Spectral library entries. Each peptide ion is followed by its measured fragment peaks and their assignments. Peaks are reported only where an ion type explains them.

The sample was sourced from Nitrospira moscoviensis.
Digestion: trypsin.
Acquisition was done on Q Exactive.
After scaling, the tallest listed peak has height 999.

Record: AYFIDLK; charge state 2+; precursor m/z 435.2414
(84.081,533) "imm. K-NH3"
(86.097,302) "imm. L/I"
(120.080,265) "imm. F"
(129.102,130) "y1-H2O"
(130.086,41) "y1-NH3"
(136.075,999) "imm. Y"
(147.112,137) "y1"
(207.112,380) "a2"
(235.107,62) "b2"
(242.185,31) "y2-H2O"
(260.196,163) "y2"
(375.221,71) "y3"
(376.185,149) "internal FID"
(635.376,86) "y5"
Confidence: highly likely

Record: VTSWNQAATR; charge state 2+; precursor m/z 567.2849
(159.091,363) "imm. W"
(173.128,790) "a2"
(175.118,377) "y1"
(183.112,421) "b2-H2O"
(201.122,566) "b2"
(347.206,361) "y3"
(418.238,284) "y4"
(546.296,404) "y5"
(660.333,831) "y6"
(846.411,467) "y7"
(933.441,999) "y8"
Confidence: almost certain

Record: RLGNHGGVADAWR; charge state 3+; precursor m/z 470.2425
(110.071,999) "imm. H"
(159.092,118) "imm. W"
(175.119,407) "y1"
(195.087,104) "internal HG"
(253.166,151) "b2-NH3"
(281.148,150) "b5-NH3++"
(289.659,189) "b5++"
(318.171,253) "b6++"
(346.681,495) "b7++"
(432.232,341) "y3"
(441.255,444) "b4"
(618.292,283) "y5"
(774.380,203) "y7"
(831.401,165) "y8"
Confidence: almost certain

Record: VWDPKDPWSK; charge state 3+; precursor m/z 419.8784
(88.039,60) "imm. D"
(129.102,999) "y1-H2O"
(130.086,197) "y1-NH3"
(147.112,330) "y1"
(159.090,286) "imm. W"
(216.133,81) "y2-H2O"
(234.143,330) "y2"
(258.158,129) "a2"
(286.154,189) "b2"
(341.180,261) "internal DPK"
(371.168,74) "internal PWS"
(380.700,67) "y6++"
(399.165,74) "internal WDP"
(401.183,149) "b3"
(429.228,389) "y7++"
(517.275,638) "y4"
(614.283,56) "y5-H2O"
(632.301,209) "y5"
(760.390,139) "y6"
(857.439,63) "y7"
Confidence: almost certain